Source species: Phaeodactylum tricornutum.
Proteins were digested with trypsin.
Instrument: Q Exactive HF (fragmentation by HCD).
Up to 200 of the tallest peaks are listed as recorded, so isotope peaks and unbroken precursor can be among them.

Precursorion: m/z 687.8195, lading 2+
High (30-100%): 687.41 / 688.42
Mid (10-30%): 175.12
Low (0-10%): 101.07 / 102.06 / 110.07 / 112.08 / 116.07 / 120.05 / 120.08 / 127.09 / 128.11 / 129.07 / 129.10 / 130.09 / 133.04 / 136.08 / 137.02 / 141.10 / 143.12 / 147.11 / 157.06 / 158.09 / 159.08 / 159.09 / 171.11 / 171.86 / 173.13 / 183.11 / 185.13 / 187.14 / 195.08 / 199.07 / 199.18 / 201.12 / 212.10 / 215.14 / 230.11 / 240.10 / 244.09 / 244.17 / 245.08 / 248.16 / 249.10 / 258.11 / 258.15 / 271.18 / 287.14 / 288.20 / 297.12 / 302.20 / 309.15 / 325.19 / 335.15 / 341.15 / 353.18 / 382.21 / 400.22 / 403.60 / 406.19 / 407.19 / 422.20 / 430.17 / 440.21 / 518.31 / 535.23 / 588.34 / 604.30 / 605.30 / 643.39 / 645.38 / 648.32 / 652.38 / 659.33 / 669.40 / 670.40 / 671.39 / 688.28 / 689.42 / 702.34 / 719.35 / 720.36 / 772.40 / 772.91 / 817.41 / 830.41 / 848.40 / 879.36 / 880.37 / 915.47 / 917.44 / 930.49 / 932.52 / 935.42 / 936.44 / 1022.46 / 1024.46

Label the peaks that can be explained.
175.12 y1; 335.15 y2; 406.19 y3; 535.23 y4; 648.32 y5; 719.35 y6; 848.40 y7; 935.42 y8; 1022.46 y9; 240.10 b2; 353.18 b3; 440.21 b4; 158.09 y1-NH3; 422.20 b4-H2O; 212.10 a2; 325.19 a3; 101.07 Q immonium; 102.06 E immonium; 133.04 C(cam) immonium; 407.19 y3 iso1; 720.36 y6 iso1

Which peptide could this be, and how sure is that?
(-17.03)-QQISSEALEAC(+57.02)R
ID confidence: almost certain